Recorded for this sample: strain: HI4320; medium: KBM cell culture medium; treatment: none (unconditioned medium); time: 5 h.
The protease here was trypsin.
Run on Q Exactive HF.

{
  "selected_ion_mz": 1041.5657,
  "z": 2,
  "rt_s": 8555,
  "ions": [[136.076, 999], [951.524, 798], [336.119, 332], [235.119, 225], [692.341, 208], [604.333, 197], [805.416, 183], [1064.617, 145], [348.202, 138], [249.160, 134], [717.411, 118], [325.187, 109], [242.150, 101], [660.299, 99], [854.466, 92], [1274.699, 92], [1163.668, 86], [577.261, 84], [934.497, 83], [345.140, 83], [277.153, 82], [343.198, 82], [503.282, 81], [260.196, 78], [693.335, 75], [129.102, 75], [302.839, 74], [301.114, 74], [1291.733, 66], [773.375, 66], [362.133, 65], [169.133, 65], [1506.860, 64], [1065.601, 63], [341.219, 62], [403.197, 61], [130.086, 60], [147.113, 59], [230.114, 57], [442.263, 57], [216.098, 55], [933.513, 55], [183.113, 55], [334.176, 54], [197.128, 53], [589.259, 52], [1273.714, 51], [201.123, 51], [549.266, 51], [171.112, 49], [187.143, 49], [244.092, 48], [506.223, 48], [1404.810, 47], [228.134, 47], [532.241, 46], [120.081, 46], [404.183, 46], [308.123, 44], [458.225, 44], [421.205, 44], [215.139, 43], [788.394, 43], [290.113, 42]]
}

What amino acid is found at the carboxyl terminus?
K, lysine.

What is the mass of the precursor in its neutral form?
2081.117 Da. Working: subtract the proton mass 1.00728 from the m/z, then multiply by 2.

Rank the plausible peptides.
GDYLGATIQVIPHITNEIK (confidence 99%)

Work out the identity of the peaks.
y1 147.113; y2 260.196; y4 503.282; y5 604.333; y6 717.411; y7 854.466; y8 951.524; y9 1064.617; y10 1163.668; y11 1291.733; y12 1404.810; b3 336.119; b5 506.223; b6 577.261; y1-H2O 129.102; y1-NH3 130.086; y8-H2O 933.513; y8-NH3 934.497; y11-H2O 1273.714; y11-NH3 1274.699; b7-H2O 660.299; b8-H2O 773.375; a3 308.123; a6 549.266; internal LG 171.112; internal TI-CO 187.143; internal TI-H2O 197.128; internal TI 215.139; internal TN 216.098; internal QV 228.134; internal GAT 230.114; internal PH 235.119; internal IQ 242.150; internal NE 244.092; internal YL-CO 249.160; internal YL 277.153; internal TIQ-H2O 325.187; internal YLG 334.176; internal IQV 341.219; internal TIQ 343.198; internal TNE 345.140; internal IPH 348.202; internal TIQV 442.263; internal ITNE 458.225; imm(Y) 136.076